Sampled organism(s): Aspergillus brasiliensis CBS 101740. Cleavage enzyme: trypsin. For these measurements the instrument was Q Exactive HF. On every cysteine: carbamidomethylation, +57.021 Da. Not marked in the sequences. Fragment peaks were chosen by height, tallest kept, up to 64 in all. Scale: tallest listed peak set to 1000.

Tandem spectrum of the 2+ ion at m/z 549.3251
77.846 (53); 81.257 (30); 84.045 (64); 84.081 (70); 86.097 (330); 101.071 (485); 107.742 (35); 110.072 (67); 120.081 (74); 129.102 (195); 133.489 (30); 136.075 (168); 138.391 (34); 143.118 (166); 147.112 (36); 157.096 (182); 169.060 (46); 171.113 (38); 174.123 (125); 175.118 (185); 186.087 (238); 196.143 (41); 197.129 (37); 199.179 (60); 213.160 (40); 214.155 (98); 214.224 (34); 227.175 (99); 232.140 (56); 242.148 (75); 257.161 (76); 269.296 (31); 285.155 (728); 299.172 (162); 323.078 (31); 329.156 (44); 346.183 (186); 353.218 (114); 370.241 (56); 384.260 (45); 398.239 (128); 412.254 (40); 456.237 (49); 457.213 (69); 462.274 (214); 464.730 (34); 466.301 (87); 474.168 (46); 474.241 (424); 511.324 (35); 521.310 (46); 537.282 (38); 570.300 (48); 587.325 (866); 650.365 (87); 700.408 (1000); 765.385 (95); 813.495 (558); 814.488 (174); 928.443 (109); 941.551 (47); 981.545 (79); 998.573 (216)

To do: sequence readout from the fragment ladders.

The precursor, m/z 549.3251 with charge state 2+, has neutral mass 1096.636 Da.

y ions: C-terminus first, starting mass water plus a proton (19.018):
y1 175.118: +156.100 = R
y2 232.140: +57.022 = G
y3 346.183: +114.043 = N
y4 474.241: +128.058 = Q
y5 587.325: +113.084 = L/I
y6 700.408: +113.083 = L/I
y7 813.495: +113.087 = L/I
y8 941.551: +128.056 = Q
y9 998.573: +57.022 = G
From the final y ion to the whole peptide (MH+): 99.07 = V

For the b series, read from the N-terminus and start from a proton (1.007):
b(n) 157.096: +156.089 = a gap that may be R, or G + V (this step gives no order)
b(n) 285.155: +128.059 = Q
b(n) 398.239: +113.084 = L/I
b(n) 511.324: +113.085 = L/I

The peptide VGQLLLQNGR is the match, with a theoretical mass of 1096.635 Da. Note that the steps do not separate L from I.

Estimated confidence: 99%
Peak annotations: 84.045 = Imm-Q-NH3; 86.097 = Imm-L/I; 101.071 = Imm-Q; 129.102 = a2; 157.096 = b2; 175.118 = y1; 186.087 = int. GQ; 199.179 = int. LL-CO; 214.155 = int. QL-CO; 227.175 = int. LL; 232.140 = y2; 242.148 = int. QL; 257.161 = a3; 285.155 = b3; 299.172 = int. GQL; 329.156 = y3-NH3; 346.183 = y3; 370.241 = a4; 398.239 = b4; 412.254 = int. GQLL; 457.213 = y4-NH3; 474.241 = y4; 511.324 = b5; 570.300 = y5-NH3; 587.325 = y5; 700.408 = y6; 813.495 = y7; 941.551 = y8; 981.545 = y9-NH3; 998.573 = y9